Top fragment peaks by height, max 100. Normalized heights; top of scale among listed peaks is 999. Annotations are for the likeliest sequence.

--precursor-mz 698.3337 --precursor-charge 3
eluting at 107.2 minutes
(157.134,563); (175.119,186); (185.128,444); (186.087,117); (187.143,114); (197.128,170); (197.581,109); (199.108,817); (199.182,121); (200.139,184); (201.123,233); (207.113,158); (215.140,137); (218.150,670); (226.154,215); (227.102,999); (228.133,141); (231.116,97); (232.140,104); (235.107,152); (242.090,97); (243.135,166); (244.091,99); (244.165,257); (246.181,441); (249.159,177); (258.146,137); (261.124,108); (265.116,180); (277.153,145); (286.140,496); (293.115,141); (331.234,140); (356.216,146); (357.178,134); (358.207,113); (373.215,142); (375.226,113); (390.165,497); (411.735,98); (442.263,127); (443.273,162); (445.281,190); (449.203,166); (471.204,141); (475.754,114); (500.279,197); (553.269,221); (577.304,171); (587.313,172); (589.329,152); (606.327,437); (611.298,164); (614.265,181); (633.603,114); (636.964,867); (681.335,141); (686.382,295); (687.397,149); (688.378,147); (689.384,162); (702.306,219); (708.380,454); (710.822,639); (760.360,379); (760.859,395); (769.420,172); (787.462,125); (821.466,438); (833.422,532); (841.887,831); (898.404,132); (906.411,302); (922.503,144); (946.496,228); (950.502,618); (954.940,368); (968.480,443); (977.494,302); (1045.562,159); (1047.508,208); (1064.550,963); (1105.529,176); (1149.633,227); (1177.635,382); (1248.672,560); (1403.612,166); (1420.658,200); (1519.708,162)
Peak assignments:
246.181 → y2
375.226 → y3
577.304 → y5
968.480 → y8
1105.529 → y9
553.269 → y9^2
1420.658 → y12
710.822 → y12^2
1519.708 → y13
760.360 → y13^2
841.887 → y14^2
906.411 → y15^2
954.940 → y16^2
636.964 → y16^3
185.128 → b2
1403.612 → y12-NH3
702.306 → y12-NH3^2
157.134 → a2
286.140 → internal-VGE
390.165 → internal-PEY
449.203 → internal-EYVG
760.859 → y13^2 13C
Likeliest peptide: LAPEYVGEEHYEVAMEVK, almost certain
Modifications: none
Calculated mass: 2091.9823 Da
Error: -1.4 ppm
Matched intensity: 34%
Bonds covered: 10 of 17
Source protein: ATP synthase subunit beta (atpD, O67828)
Protein positions: 359-376
Species: Aquifex aeolicus
Measured neutral mass: 2091.979 Da
Peptide ends: one end was not made by the enzyme

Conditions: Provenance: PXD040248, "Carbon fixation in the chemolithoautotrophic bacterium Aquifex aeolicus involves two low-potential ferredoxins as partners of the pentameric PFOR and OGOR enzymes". The analysed material came from Aquifex aeolicus. Digestion of the proteins employed trypsin. Acquisition: HCD on Q Exactive.